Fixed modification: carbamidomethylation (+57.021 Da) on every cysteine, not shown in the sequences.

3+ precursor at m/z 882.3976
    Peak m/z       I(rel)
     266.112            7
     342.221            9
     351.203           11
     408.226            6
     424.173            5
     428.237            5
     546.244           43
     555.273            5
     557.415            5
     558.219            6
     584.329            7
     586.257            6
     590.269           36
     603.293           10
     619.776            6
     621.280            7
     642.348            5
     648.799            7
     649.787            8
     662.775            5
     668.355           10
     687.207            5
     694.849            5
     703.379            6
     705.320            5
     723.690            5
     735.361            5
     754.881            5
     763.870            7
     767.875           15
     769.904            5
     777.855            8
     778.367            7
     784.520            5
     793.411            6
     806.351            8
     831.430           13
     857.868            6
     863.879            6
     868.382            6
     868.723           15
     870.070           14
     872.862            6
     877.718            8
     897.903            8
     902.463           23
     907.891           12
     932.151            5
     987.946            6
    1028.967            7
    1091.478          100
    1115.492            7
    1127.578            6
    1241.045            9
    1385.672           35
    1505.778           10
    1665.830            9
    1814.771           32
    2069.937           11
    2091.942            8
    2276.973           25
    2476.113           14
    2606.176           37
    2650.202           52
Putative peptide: APSIGELYAPQSNGFPTATDPCSAR, carrying a potassium ion in place of a proton (+37.956 Da) at an undetermined site
Certainty: toss-up
Measured neutral mass: 2644.171 Da
Assigned peaks: 351.203 -> b(4)-H2O+ | 408.226 -> b(5)-H2O+ | 555.273 -> b(6)+ | 590.269 -> y(5)+ | 668.355 -> b(7)+ | 831.430 -> b(8)+ | 902.463 -> b(9)+ | 907.891 -> y(17)++ | 1127.578 -> b(11)+ | 1385.672 -> b(14)+ | 1814.771 -> y(17)+ | 2276.973 -> y(21)+

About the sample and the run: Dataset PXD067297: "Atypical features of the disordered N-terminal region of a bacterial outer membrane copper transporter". Sampled organism(s): Caulobacter vibrioides NA1000. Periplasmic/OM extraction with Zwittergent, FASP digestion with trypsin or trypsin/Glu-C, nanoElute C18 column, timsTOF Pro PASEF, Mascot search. The sample: strain: NA1000; medium: PYE. The proteins underwent trypsin digestion. Run on timsTOF Pro.